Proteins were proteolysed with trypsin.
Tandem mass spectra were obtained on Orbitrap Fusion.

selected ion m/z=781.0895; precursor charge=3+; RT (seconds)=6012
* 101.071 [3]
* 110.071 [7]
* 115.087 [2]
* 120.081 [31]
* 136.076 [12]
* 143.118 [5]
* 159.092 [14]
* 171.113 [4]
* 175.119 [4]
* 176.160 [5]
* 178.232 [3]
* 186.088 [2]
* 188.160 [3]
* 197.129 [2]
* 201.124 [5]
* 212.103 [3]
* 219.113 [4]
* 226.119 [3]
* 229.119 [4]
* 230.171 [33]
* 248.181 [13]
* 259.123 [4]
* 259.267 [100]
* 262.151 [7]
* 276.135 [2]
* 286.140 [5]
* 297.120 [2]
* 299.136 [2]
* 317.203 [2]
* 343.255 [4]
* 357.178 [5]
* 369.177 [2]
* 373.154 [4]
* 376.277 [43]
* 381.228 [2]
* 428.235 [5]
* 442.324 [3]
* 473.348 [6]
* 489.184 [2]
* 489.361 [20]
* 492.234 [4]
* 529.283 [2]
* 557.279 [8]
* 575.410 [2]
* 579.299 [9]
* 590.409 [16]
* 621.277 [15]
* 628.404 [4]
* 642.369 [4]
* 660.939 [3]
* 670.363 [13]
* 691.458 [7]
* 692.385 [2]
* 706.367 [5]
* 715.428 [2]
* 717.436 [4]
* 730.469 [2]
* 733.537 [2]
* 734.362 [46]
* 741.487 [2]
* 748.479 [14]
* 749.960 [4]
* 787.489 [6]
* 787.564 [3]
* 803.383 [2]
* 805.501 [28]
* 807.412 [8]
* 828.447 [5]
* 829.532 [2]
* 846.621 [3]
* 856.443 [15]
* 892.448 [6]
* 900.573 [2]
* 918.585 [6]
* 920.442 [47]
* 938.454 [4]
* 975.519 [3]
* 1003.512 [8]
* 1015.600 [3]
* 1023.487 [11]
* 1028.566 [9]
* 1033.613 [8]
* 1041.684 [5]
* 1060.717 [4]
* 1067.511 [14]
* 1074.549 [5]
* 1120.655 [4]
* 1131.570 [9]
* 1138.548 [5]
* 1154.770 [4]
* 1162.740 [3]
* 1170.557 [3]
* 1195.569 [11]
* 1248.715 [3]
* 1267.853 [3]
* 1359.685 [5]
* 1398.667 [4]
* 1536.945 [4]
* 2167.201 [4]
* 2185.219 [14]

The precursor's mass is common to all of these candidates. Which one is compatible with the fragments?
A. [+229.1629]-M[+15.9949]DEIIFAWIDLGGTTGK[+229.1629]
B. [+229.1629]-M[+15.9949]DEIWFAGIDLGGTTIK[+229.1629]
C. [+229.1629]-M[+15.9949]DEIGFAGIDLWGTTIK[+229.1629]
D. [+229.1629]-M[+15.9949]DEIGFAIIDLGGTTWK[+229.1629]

Candidate B: [+229.1629]-M[+15.9949]DEIWFAGIDLGGTTIK[+229.1629].

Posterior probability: 99%
Matched peaks:
920.442	b5
734.362	b4
376.277	y1
230.171	intact tag
120.081	imm(F)
805.501	y6
489.361	y2
590.409	y3
856.443	b5-CH4SO
621.277	b3
159.092	imm(W)
748.479	y5
1067.511	b6
670.363	b4-CH4SO
1195.569	b8
1131.570	b8-CH4SO
1003.512	b6-CH4SO
557.279	b3-CH4SO
1033.613	y8
691.458	y4
892.448	a5
787.489	y6-H2O
918.585	y7
1074.549	b7-CH4SO
1138.548	b7
428.235	b2-CH4SO
201.124	internal ID-CO
706.367	a4
286.140	internal GID
357.178	internal AGID
143.118	internal GI-CO
1359.685	b10-CH4SO
171.113	internal GI
229.119	internal ID
492.234	b2
219.113	internal FA
1015.600	y8-H2O
276.135	internal FAG
730.469	y5-H2O
900.573	y7-H2O